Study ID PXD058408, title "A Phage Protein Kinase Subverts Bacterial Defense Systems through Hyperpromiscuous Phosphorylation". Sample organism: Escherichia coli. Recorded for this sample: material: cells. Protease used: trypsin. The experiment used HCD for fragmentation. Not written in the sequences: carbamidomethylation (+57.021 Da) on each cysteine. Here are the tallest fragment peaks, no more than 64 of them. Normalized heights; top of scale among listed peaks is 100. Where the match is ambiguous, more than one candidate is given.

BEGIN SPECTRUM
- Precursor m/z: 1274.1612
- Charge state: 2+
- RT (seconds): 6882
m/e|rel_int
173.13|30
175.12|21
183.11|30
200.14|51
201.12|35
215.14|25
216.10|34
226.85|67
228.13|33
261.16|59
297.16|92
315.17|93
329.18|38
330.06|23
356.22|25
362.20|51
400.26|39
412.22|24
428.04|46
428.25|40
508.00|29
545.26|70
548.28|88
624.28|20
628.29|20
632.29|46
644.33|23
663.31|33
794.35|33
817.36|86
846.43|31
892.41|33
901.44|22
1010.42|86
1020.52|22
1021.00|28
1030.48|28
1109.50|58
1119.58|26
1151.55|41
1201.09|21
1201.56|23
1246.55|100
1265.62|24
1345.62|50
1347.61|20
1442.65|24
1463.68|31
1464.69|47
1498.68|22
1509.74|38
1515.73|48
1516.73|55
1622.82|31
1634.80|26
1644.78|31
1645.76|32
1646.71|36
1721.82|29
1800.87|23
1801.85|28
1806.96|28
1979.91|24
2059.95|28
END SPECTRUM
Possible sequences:
- LGVENDIALLNYLSSVTLSPADKD	probable, 90%
Modified residues: none
Molecular formula: C112H183N27O40
Calculated monoisotopic mass: 2546.3116 Da
Measured neutral mass: 2546.308 Da
Order not shown by the fragments: L1-D6, A8-L9, N11-V16, T17-L18, P20-D24
Marked peaks: 545.26: y5, 628.29: b6, 632.29: y6, 846.43: y8, 1509.74: y14, 1622.82: y15, 1806.96: y17